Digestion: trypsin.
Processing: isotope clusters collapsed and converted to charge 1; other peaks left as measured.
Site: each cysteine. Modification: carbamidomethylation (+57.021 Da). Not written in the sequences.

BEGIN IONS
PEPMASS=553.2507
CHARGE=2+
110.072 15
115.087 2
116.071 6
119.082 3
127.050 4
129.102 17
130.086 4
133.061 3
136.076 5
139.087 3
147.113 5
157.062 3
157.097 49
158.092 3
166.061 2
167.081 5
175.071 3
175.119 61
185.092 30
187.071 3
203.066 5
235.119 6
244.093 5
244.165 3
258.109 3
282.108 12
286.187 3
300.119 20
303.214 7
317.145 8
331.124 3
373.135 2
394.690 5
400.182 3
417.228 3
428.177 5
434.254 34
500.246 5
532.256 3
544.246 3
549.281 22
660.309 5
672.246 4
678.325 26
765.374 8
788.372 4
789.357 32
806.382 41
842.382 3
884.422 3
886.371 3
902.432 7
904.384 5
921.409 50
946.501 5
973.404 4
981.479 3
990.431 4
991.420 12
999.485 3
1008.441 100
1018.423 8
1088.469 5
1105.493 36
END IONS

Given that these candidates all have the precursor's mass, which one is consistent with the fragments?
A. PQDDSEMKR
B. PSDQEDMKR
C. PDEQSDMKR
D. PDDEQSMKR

Option: B; peptide: PSDQEDMKR.

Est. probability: 99%
Fragment annotation:
mz,ion
157.097,a2
158.092,y1-NH3
167.081,b2-H2O
175.071,SD-CO internal
175.119,y1
185.092,b2
203.066,SD internal
244.093,DQ internal
258.109,QE internal
282.108,b3-H2O
286.187,y2-NH3
300.119,b3
303.214,y2
331.124,SDQ internal
373.135,DQE internal
394.690,y6-H2O^2+
400.182,a4
417.228,y3-NH3
428.177,b4
434.254,y3
532.256,y4-NH3
544.246,precursor-H2O^2+
549.281,y4
660.309,y5-H2O
672.246,b6
678.325,y5
788.372,y6-H2O
789.357,y6-NH3
806.382,y6
904.384,y7-NH3
921.409,y7
990.431,y8-H2O
991.420,y8-NH3
1008.441,y8
1105.493,precursor